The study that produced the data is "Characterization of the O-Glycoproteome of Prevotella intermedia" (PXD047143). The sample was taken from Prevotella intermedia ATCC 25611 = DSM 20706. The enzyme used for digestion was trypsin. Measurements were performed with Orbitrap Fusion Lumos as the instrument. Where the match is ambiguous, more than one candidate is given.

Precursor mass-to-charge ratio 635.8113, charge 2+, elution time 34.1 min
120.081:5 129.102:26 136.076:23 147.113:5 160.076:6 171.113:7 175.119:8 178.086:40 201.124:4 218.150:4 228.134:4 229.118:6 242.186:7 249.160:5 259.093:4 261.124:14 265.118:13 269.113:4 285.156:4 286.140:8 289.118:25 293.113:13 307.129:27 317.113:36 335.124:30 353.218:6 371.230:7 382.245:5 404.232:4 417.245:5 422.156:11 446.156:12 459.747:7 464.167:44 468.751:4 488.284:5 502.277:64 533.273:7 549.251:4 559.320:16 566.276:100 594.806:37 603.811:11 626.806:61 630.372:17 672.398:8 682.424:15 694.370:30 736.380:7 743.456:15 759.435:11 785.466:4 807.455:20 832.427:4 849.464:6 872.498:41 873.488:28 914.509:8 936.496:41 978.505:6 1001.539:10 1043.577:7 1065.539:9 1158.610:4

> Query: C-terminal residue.
R (arginine).

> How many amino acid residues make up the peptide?
Residues: 9.

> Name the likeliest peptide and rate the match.
[Acetyl]-YEELKPM[Oxidation]FR 0.85

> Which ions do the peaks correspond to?
566.28: y4, 502.28: y4-CH4SO, 626.81: prec-H2O++, 464.17: b3, 936.50: y7, 872.50: y7-CH4SO, 178.09: a1, 317.11: b2-H2O, 694.37: y5, 335.12: b2, 307.13: a2, 136.08: Imm-Y, 807.46: y6, 630.37: y5-CH4SO, 743.46: y6-CH4SO, 446.16: b3-H2O, 603.81: prec-CH4SO++, 1001.54: y8-CH4SO, 1065.54: y8, 175.12: y1, 459.75: y7-H2O++, 371.23: internal ELK, 242.19: internal LK, 533.27: y8++, 353.22: internal ELK-H2O, 120.08: Imm-F, 259.09: internal EE, 468.75: y7++, 549.25: y4-NH3, 404.23: y6++

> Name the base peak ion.
The signal at m/z 566.276 corresponds to y4, namely the last 4 residues (PMFR), charge 1+.